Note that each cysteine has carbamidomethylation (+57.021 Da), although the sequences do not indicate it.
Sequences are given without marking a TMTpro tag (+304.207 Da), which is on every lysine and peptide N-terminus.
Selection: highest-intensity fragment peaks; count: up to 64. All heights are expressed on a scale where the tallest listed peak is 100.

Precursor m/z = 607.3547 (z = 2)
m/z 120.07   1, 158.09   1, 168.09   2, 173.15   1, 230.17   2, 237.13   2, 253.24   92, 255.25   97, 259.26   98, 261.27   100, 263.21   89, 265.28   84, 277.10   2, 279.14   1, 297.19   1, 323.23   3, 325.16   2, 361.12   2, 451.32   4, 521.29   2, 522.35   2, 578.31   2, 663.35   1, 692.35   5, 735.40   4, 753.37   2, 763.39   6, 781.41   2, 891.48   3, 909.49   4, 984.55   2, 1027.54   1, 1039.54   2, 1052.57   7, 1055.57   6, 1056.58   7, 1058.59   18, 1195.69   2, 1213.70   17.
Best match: unidentified

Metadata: Sample origin: Cricetulus griseus. Recorded for this sample: run type: fraction series; strain: CHO-K1 GS; material: cells; extract: tryptic peptides, high pH reversed-phase fraction; fraction: fraction 1. Peptides were generated by digestion with trypsin. Acquired on timsTOF Pro.